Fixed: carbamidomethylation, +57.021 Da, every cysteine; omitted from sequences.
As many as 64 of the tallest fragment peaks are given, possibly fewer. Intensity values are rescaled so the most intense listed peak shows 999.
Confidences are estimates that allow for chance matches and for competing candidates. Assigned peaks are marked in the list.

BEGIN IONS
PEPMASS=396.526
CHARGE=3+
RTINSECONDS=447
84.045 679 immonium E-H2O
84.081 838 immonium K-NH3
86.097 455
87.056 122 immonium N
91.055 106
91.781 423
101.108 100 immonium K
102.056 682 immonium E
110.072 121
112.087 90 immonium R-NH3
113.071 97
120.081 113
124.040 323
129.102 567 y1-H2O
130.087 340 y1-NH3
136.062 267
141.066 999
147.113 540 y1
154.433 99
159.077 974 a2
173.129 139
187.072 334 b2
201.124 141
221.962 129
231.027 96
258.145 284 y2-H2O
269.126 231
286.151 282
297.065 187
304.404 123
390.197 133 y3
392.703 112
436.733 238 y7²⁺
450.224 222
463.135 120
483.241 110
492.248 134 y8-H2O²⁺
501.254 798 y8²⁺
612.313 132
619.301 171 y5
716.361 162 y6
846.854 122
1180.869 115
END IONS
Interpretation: GEERPTQNEK
Match probability: 0.99
Runners-up: none
Calculated monoisotopic mass: 1186.5578 Da | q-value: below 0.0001 | Residues the ladder does not order: G1-E2, T6-Q7, N8-E9

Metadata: In terms of species, the sample is from Mus musculus. Frozen retinas ground in liquid nitrogen, lysed in SDC buffer, reduced with TCEP, alkylated with chloroacetamide, digested with Lys-C and trypsin, desalted on C18; label-free DDA LC-MS/MS on Q Exactive, MaxQuant/MaxLFQ quantification. The protease used was trypsin. Acquisition details: instrument Q Exactive, fragmentation HCD.